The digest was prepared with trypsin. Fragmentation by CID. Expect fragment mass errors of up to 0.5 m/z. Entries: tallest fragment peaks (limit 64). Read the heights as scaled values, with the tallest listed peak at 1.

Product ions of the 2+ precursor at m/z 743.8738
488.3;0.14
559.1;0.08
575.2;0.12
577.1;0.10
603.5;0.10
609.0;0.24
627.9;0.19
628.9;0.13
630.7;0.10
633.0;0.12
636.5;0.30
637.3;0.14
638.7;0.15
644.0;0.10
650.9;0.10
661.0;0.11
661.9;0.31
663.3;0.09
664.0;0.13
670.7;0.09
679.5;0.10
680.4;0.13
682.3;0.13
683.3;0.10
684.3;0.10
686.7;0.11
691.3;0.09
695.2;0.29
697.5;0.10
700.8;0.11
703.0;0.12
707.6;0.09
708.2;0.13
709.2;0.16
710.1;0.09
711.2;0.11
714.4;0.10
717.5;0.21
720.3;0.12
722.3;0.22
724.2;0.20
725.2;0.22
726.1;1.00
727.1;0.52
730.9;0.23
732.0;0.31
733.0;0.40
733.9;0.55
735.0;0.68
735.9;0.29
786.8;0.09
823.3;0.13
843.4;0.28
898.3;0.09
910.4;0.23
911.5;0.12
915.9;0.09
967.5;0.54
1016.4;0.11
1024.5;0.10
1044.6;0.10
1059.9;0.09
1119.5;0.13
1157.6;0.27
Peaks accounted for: {"488.3": "y4", "575.2": "y5 +S", "722.3": "y6 +F", "823.3": "y7 +T", "910.4": "y8 +S", "577.1": "b5", "559.1": "b5-18", "735.0": "precursor-18(2+)", "911.5": "y8 isotope"}
Best match: VDFNTSTFSDILK
Conf.: 0.90
Modified residues: none | Formula: C67H103N15O23 | Calculated monoisotopic mass: 1485.7351 Da | Precursor error: -1.4 ppm | Explained intensity: 15% | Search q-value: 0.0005 | Order taken from the database: V1-T5, D10-K13